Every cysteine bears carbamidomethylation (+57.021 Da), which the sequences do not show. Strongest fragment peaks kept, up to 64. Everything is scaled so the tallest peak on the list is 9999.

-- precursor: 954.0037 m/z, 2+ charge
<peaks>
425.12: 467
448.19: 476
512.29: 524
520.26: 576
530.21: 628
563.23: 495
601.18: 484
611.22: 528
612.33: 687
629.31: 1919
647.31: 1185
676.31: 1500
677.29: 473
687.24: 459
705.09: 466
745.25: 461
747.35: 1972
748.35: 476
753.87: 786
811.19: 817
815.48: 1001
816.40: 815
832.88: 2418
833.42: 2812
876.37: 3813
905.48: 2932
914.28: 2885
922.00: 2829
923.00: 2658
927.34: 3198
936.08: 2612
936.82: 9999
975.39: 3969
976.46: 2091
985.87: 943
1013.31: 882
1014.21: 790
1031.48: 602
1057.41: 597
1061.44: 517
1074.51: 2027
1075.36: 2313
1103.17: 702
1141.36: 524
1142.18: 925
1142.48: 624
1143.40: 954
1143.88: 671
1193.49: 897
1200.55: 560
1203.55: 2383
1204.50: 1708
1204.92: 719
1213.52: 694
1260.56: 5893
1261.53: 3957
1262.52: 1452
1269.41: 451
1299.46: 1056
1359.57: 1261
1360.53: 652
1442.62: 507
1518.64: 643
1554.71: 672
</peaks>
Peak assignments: y(4) = 448.19 | y(6) = 676.31 | y(7) = 747.35 | y(8) = 876.37 | y(9) = 975.39 | y(10) = 1074.51 | y(11) = 1203.55 | y(12) = 1260.56 | y(13) = 1359.57 | y(16)++ = 832.88 | b(6) = 647.31 | b(10) = 1031.48 | y(10)-NH3 = 1057.41 | b(5)-H2O = 530.21 | b(6)-H2O = 629.31 | b(7)-NH3 = 687.24 | b(9)-H2O = 914.28 | b(11)-H2O = 1142.48 | b(12)-H2O = 1213.52 | b(15)-H2O = 1554.71 | a(5) = 520.26 | y(6) isotope = 677.29 | y(7) isotope = 748.35 | y(9) isotope = 976.46 | y(11) isotope = 1204.50 | y(12) isotope = 1261.53 | y(13) isotope = 1360.53
Best candidate: ELFGTVGEVVEADIITSK (0.99)
Mods: none | Formula: C85H139N19O30 | Calculated mass: 1905.9935 Da | Bond coverage: 10 of 17 | Protein: Serine/arginine (SR)-type shuttling mRNA binding protein GBP2 (GBP2, P25555) | Location: 140-157 | Measured neutral mass: 1905.993 Da | Residues whose order the peaks leave open: E1-L2, F3-T5, D13-I14, I15-K18

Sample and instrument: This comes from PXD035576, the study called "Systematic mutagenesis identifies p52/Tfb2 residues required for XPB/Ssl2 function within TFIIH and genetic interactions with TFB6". Source organism: Saccharomyces cerevisiae. The sample: material: Rad3-protein A immunoprecipitate (TFIIH) from whole-cell extract; medium: CSM minus leucine; extract: IgG pull-down, TEV elution, trypsin digest. The protein sample was treated with trypsin for digestion. The measurements were made on Orbitrap Eclipse. MS2 resolution: low (0.5 m/z tolerance).